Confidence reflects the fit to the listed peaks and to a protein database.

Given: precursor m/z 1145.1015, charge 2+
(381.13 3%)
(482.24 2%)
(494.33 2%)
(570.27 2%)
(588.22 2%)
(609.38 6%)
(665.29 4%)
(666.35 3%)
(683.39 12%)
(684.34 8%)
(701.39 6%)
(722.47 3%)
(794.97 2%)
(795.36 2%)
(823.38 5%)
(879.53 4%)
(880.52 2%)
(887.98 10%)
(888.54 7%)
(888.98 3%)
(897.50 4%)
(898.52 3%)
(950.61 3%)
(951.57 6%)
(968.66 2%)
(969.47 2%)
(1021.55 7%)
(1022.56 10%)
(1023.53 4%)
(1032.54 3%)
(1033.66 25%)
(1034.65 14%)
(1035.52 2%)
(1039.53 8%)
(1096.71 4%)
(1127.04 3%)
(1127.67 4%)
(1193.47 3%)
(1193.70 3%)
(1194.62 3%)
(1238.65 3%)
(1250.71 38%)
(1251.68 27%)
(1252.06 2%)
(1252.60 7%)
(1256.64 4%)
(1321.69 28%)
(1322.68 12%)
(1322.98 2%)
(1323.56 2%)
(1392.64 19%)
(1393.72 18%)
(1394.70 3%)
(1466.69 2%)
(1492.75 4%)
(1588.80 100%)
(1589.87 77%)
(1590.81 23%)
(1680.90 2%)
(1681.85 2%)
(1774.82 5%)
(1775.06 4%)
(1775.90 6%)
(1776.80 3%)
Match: LINSSWPVAAGC[+57.0215]PLTLDIFSK
Assignment confidence: 99%
Modified residues: carbamidomethylation on C12 | Formula: C105H165N25O30S | Backbone bonds with an ion: 12 of 20 | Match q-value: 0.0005 | Order not fixed by the main ion series: L1-S5, P7-V8, P13-L14, F19-K21
Peaks accounted for: y3 381.13 | y4 494.33 | y5 609.38 | b6-H2O 683.39 | b6 701.39 | y6 722.47 | y15++ 794.97 | y7 823.38 | b8-H2O 879.53 | y16++ 887.98 | b8 897.50 | b9-H2O 950.61 | b9-NH3 951.57 | b9 968.66 | b10-H2O 1021.55 | b10-NH3 1022.56 | b10-NH3 iso1 1023.53 | y9 1033.66 | y9 iso1 1034.65 | b10 1039.53 | b11 1096.71 | y10 1193.47 | b12-H2O 1238.65 | y11 1250.71 | y11 iso1 1251.68 | b12 1256.64 | y12 1321.69 | y12 iso1 1322.68 | y13 1392.64 | y13 iso1 1393.72 | b14 1466.69 | y15 1588.80 | y15 iso1 1589.87 | b16 1680.90 | b16 iso1 1681.85 | y16 1774.82

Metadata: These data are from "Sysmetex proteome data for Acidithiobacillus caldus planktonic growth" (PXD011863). The sample under study is from Acidithiobacillus caldus. Sample conditions: material: planktonic cells. Digest: trypsin. MS used: LTQ Orbitrap Elite. Fragments were measured at unit resolution, so match them within 0.5 m/z.